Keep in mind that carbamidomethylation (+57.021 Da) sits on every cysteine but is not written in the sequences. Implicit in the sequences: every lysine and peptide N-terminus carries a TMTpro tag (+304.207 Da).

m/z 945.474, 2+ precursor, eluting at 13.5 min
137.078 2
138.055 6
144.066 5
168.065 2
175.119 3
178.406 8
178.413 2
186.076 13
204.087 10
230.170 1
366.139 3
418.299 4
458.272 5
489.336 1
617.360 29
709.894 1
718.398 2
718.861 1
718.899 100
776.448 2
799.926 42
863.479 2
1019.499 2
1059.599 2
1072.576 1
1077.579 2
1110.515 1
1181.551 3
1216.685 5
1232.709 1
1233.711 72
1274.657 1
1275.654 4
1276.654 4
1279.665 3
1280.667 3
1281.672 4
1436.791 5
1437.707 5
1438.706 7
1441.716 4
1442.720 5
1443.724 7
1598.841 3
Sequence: LAGTESPVREEPGED
How sure: 50%
Measured neutral mass: 1888.933 Da
Assigned peaks:
ion	m/z
b1	418.30
b5	776.45
b6	863.48
b8	1059.60
b2	489.34

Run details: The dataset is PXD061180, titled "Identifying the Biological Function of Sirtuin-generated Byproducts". Taxonomy: Homo sapiens. The sample: strain: HCT116; material: cell lysate; extract: soluble fraction after 48-58 °C heat gradient; multiplexed treatments: water control, O-acetyl-ADP-ribose, ADP-ribose, nicotinamide, NAD, AMP (1 mM each). Digestion protease: trypsin. Fragment spectra were generated by HCD and measured on Orbitrap Fusion Lumos.